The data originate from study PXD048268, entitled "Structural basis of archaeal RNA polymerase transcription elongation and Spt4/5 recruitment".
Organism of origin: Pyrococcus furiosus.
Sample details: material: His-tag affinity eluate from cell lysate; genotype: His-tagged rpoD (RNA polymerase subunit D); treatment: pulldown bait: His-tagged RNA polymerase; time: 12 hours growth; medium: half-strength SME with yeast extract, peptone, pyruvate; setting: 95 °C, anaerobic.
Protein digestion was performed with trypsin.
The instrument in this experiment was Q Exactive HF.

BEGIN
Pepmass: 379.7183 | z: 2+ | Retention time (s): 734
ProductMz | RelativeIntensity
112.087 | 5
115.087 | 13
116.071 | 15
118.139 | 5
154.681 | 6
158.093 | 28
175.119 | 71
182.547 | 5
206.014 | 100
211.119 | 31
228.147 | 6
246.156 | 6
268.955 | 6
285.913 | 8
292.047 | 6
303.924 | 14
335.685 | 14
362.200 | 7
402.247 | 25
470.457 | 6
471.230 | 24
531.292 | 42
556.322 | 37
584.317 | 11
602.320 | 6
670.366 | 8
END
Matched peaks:
112.087,Imm-R-NH3
158.093,y1-NH3
175.119,y1
211.119,b2-NH3
228.147,b2
335.685,y6-NH3^2+
402.247,y4
471.230,b5
531.292,y5
556.322,a6
584.317,b6
670.366,y6-NH3
Best candidate: AREGGLR
P(correct): 98%
PTMs: none; Formula: C30H55N13O10; Calculated monoisotopic mass: 757.4195 Da; Precursor error: +3.4 ppm; Intensity explained: 60%; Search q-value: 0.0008; Protein's organism: Pyrococcus furiosus; Order not shown by the fragments: A1-R2